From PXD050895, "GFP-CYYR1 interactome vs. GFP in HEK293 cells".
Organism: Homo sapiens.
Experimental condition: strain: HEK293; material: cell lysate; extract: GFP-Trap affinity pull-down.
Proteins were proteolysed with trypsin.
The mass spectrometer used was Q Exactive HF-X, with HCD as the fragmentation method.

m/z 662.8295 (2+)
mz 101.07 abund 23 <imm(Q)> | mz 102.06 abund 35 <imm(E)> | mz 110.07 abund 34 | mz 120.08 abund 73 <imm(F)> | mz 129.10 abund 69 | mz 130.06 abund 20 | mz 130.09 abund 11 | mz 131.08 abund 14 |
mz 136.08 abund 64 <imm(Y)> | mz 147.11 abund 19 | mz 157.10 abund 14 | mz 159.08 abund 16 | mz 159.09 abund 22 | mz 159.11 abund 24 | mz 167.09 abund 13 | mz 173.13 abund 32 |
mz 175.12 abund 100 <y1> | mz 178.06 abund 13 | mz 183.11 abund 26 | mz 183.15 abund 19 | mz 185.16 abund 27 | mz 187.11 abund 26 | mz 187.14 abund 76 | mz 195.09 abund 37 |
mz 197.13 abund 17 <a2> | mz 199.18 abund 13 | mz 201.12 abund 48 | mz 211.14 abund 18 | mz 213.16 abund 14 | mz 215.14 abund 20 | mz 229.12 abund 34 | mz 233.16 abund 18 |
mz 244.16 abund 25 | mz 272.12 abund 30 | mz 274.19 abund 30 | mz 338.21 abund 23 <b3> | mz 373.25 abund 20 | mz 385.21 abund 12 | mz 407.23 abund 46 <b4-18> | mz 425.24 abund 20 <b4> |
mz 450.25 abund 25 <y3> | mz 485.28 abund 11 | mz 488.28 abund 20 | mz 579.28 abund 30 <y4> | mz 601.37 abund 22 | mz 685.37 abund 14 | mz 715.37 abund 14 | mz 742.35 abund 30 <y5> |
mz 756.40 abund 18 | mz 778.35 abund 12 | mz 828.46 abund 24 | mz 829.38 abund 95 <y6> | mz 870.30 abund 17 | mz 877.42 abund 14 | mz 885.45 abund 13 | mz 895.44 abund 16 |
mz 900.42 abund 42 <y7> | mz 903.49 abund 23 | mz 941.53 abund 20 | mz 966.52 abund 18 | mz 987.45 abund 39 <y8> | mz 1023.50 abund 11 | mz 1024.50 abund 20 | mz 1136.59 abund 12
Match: (pyro)-QLLSASYEFQR (almost certain, 99%)
Modified residues: cyclisation to pyroglutamate on the N-terminus; Molecular formula: C60H89N15O19; Bond coverage: 7 of 10; From protein: m-AAA protease-interacting protein 1, mitochondrial (MAIP1, Q8WWC4); Location: 259-269; Taxon: Homo sapiens; Residues the ladder does not order: Q1-L3, F9-Q10
Looks chimeric with: GVDILLTSPWPK, charge 2, m/z 663.38; its peaks: y1 = 147.11, b2 = 157.10, y2 = 244.16, b3 = 272.12, b4 = 385.21, y6 = 715.37, y7 = 828.46